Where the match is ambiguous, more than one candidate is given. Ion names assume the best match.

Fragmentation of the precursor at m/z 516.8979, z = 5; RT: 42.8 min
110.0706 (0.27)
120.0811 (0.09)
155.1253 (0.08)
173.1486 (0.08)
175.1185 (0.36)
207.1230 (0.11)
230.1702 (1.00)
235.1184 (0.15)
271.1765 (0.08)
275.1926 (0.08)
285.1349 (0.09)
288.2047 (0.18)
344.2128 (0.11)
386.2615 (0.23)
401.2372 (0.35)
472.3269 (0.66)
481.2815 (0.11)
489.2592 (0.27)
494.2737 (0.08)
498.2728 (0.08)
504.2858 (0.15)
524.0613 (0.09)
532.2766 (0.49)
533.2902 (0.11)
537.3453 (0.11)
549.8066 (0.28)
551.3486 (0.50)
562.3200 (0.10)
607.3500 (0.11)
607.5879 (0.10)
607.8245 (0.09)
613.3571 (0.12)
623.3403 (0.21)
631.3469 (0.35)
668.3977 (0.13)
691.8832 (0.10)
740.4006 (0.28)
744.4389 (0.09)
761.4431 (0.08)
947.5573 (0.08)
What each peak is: y1 +R 175.12; y3 +WQ 489.26; y5^2 +K[TMT6plex]D 481.28; y6^2 +H 549.81; y7^2 +F 623.34; y9^2 +PH 740.40; b1 +[TMT6plex]-N 344.21; b2 +G 401.24; b3 +M 532.28; b4 +V 631.35; b5 +L 744.44; b6^2 +K[TMT6plex] 551.35; b8^2 +PH 668.40; a3 504.29; int(PH-CO) 207.12; int(PH) 235.12; int(HF) 285.13; immonium H 110.07; immonium F 120.08; cleaved tag 230.17
Sequence: [TMT6plex]-NGMVLK[TMT6plex]PHFHK[TMT6plex]DWQR, near certain
Mods: a TMT 6/10/11-plex tag on the N-terminus, a TMT 6/10/11-plex tag on K6 and a TMT 6/10/11-plex tag on K11
Precursor error: +0.6 ppm
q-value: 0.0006
Source protein: Large ribosomal subunit protein eL13 (RPL13, P26373)
Measured neutral mass: 2579.453 Da

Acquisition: Organisms in this study: Homo sapiens and Rattus norvegicus. Proteolysis: Arg-C. Instrument: Orbitrap Fusion Lumos (fragmentation by HCD).